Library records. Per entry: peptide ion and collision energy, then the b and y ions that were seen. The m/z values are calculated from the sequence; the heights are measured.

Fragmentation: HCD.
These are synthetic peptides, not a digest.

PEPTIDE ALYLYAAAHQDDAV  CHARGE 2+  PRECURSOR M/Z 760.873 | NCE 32
118.086: 900 "y1"
185.128: 4199 "b2"
189.123: 1000 "y2"
348.192: 10000 "b3"
461.276: 1500 "b4"
547.236: 500 "y5"
624.339: 300 "b5"
684.295: 3301 "y6"
695.376: 300 "b6"
755.332: 1500 "y7"
766.413: 200 "b7"
826.369: 2100 "y8"
837.451: 100 "b8"
897.406: 3301 "y9"
974.509: 200 "b9"
1060.469: 4399 "y10"
1102.568: 100 "b10"
1173.553: 1500 "y11"
1217.595: 200 "b11"
1332.622: 700 "b12"
1336.617: 800 "y12"
1403.659: 300 "b13"

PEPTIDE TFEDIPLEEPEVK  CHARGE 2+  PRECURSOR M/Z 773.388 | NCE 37
147.113: 400 "y1"
246.181: 2500 "y2"
249.123: 6401 "b2"
375.224: 300 "y3"
378.166: 1300 "b3"
470.753: 400 "y8^2+"
472.277: 10000 "y4"
493.193: 3501 "b4"
601.319: 1300 "y5"
606.277: 200 "b5"
730.362: 1200 "y6"
843.446: 700 "y7"
940.499: 7202 "y8"
1053.583: 400 "y9"
1168.610: 300 "y10"
1297.652: 300 "y11"

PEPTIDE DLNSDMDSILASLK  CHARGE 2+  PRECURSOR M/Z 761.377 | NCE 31
147.113: 4614 "y1"
229.118: 8203 "b2"
260.197: 3333 "y2"
343.161: 3589 "b3"
347.229: 10000 "y3"
418.266: 7437 "y4"
430.193: 1025 "b4"
531.350: 7949 "y5"
545.220: 769 "b5"
644.434: 2051 "y6"
731.466: 5386 "y7"
846.493: 8716 "y8"
977.534: 7178 "y9"
1092.561: 9229 "y10"
1179.593: 7949 "y11"
1293.635: 5640 "y12"

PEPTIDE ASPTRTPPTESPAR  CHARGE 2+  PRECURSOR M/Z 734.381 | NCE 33
175.119: 3333 "y1"
430.241: 10000 "y4"
647.325: 3333 "b13^2+"
854.437: 10000 "y8"
955.484: 3333 "y9"
1038.521: 10000 "b10"
1125.553: 3333 "b11"